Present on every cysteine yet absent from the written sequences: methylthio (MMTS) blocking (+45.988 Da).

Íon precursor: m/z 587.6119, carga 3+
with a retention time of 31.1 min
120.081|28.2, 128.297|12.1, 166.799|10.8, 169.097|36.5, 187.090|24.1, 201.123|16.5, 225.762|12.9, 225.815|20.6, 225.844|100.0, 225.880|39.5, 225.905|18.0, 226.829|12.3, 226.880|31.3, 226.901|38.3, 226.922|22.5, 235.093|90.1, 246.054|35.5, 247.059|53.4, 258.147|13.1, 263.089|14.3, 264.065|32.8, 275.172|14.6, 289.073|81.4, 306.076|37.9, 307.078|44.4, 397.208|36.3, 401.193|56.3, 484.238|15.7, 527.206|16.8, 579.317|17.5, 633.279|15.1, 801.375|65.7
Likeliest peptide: CIPALDSLTPANEDQK - probable
Molecular formula: C73H121N19O27S2
Share of listed intensity explained: 31%
Protein match: 60 kDa heat shock protein, mitochondrial (HSPD1, P10809)
Location: 447-462
Observed mass: 1759.814 Da
Explained peaks: y(3)-NH3^2 = 187.090, a(2) = 235.093, y(2)-NH3 = 258.147, b(2) = 263.089, y(2) = 275.172, int PALD = 397.208, y(7)^2 = 401.193, y(5) = 633.279, y(7) = 801.375

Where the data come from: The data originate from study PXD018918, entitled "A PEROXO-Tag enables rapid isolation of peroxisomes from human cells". Origin (species): Homo sapiens. Sample conditions: strain: HEK293T; material: peroxisome immunoprecipitate; extract: anti-HA immunoprecipitation (PEROXO-IP); pool: Control-PEROXO and HA-PEROXO cells combined, high pH fractionated. Protein cleavage by trypsin. Instrument: Q Exactive HF-X; fragmentation: HCD.